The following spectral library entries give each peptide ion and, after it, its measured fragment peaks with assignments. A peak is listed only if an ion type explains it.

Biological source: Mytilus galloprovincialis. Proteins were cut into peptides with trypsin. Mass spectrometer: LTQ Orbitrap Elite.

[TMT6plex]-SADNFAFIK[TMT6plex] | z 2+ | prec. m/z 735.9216
120.081 (14) = immonium F
230.170 (100) = cleaved tag
289.207 (8) = a1
317.202 (16) = b1
360.245 (3) = a2
376.276 (43) = y1
388.238 (6) = b2
489.360 (14) = y2
503.266 (42) = b3
589.312 (5) = a4
617.309 (37) = b4
636.427 (15) = y3
707.464 (20) = y4
764.377 (40) = b5
807.418 (17) = a6
835.415 (62) = b6
854.531 (8) = y5
968.575 (14) = y6
982.483 (42) = b7
1095.564 (8) = b8
Probability: 99%

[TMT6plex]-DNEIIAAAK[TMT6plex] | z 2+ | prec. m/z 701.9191
230.170 (65) = cleaved tag
345.196 (17) = b1
357.176 (4) = int NEI
376.275 (36) = y1
431.243 (4) = a2
447.312 (22) = y2
459.239 (13) = b2
518.348 (29) = y3
560.287 (38) = a3
588.282 (100) = b3
589.387 (36) = y4
786.453 (9) = a5
814.449 (53) = b5
815.556 (19) = y6
857.495 (6) = a6
885.488 (52) = b6
956.522 (31) = b7
1027.558 (8) = b8
1402.831 (11) = precursor
Probability: 99%